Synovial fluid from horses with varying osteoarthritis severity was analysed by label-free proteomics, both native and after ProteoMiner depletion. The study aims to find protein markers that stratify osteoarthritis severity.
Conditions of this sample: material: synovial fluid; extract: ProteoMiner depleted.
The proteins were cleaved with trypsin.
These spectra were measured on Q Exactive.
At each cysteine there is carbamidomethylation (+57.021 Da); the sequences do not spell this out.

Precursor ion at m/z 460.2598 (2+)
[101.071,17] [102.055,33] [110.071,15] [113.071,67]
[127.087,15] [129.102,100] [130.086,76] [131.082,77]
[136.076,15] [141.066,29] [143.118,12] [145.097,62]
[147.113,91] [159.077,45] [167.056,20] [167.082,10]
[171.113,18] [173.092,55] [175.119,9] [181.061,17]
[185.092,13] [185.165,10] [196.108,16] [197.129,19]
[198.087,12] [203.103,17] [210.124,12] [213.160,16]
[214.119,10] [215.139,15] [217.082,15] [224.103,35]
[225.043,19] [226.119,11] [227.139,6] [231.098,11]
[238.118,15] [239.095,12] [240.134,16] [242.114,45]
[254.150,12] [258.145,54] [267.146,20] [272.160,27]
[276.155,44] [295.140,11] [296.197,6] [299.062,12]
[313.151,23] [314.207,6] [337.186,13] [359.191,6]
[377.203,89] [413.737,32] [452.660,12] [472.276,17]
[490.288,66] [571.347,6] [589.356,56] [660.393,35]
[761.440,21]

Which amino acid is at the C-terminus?
It is lysine (K).

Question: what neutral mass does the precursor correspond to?
Multiplying (m/z − 1.00728) by 2 gives a neutral mass of 918.505 Da.

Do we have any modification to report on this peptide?
The answer is no.

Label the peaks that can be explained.
147.11 -> y1, 276.16 -> y2, 377.20 -> y3, 490.29 -> y4, 589.36 -> y5, 660.39 -> y6, 761.44 -> y7, 159.08 -> b2, 129.10 -> y1-18, 130.09 -> y1-17, 258.15 -> y2-18, 359.19 -> y3-18, 472.28 -> y4-18, 571.35 -> y5-18, 141.07 -> b2-18, 242.11 -> b3-18, 313.15 -> b4-18, 131.08 -> a2, 143.12 -> int. AV-28, 145.10 -> int. TA-28, 171.11 -> int. AV, 173.09 -> int. TA, 185.09 -> int. TT-18, 185.17 -> int. VL-28, 197.13 -> int. LT-18, 203.10 -> int. TT, 213.16 -> int. VL, 215.14 -> int. LT, 231.10 -> int. TE, 254.15 -> int. TAV-18, 272.16 -> int. TAV, 296.20 -> int. VLT-18, 314.21 -> int. VLT, 102.06 -> Imm-E

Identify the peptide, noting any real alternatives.
GTTAVLTEK, 99%

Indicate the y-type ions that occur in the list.
y1, y2, y3, y4, y5, y6 and y7.

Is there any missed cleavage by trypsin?
No missed sites.

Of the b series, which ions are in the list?
b2.

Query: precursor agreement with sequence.
We calculate m/z 460.2584, so the error is +3.1 ppm.